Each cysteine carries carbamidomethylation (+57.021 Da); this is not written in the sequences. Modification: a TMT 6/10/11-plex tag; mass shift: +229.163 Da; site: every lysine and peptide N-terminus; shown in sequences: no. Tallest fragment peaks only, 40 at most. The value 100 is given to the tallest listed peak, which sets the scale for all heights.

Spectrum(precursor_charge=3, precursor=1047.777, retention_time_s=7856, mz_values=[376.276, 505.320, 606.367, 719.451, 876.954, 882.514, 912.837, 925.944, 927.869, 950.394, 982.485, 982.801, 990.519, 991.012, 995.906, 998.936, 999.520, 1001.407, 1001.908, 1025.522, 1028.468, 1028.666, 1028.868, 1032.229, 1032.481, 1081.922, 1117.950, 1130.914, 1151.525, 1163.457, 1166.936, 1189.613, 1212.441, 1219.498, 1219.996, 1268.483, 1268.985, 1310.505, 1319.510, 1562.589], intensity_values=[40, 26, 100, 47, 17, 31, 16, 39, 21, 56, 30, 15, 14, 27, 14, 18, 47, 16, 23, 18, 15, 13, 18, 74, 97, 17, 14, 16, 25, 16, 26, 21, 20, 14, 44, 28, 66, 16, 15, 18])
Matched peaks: 606.367 (y3), 719.451 (y4), 376.276 (y1), 882.514 (y5), 505.320 (y2), 1151.525 (b7), 1189.613 (y7), 1562.589 (b10), 1025.522 (y6-NH3), 995.906 (y13^2)
Candidate sequences:
1. VYDENDWS(+79.97)DENM(+15.99)EFCYITEK	fairly high, 90%
Modifications: phosphorylation on S8 and oxidation on M12
Formula: C128[13C]8H196N27[15N]2O50PS2
Intensity explained: 29%
Bonds covered: 8 of 19
Protein: Uncharacterized protein (PF3D7_1413700, Q8ILV8)
Residues: 496-515
Protein's organism: Plasmodium falciparum
Observed mass: 3140.309 Da
Order taken from the database: V1-W7, S8-E10, N11-E13, F14-C15

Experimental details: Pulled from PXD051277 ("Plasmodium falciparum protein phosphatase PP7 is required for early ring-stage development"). The sample material stems from Plasmodium falciparum 3D7. Sample conditions: strain: 3D7 DiCre PP7-HA:loxP; material: schizonts (saponin-lysed parasite pellet); medium: RPMI 1640 with Albumax II in human erythrocytes; extract: SMOAC phosphopeptide enrichment, basic reversed-phase fractionation; tmt channels: vehicle (DMSO) vs rapamycin-induced PP7 disruption, 5 each; fraction: fraction 4. Proteins were proteolysed with trypsin. Mass spectrometer Orbitrap Eclipse, fragmentation CID.